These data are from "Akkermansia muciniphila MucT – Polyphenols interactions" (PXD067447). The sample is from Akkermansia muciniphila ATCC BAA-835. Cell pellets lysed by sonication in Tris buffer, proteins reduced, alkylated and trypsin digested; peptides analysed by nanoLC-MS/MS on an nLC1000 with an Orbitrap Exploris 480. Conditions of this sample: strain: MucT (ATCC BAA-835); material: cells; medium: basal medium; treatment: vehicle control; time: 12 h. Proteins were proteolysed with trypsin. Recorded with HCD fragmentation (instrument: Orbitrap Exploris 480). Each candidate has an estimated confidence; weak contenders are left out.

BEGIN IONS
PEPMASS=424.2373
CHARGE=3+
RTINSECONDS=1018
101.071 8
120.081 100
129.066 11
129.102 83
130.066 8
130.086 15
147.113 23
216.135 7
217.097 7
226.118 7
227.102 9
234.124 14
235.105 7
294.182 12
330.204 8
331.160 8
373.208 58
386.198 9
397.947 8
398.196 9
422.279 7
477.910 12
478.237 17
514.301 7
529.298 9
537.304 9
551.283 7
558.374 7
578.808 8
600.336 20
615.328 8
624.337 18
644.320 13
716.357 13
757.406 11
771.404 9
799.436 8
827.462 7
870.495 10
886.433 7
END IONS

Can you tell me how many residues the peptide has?
13 amino acid residues.

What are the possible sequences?
AGGSKLLDGVPEK
Confidence: confident

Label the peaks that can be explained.
147.113: y(1), 373.208: y(3), 529.298: y(5), 644.320: y(6), 757.406: y(7), 870.495: y(8), 600.336: y(12)^2, 129.066: b(2), 514.301: b(6), 799.436: b(9), 129.102: y(1)-18, 130.086: y(1)-17, 130.066: y(2)-17^2, 101.071: a(2)
Apparently also in the isolation window: NFSDKSKDFSDKFK, 4+, precursor 423.96. Ions: 294.182: y(2), 422.279: y(3), 537.304: y(4), 624.337: y(5), 771.404: y(6), 886.433: y(7)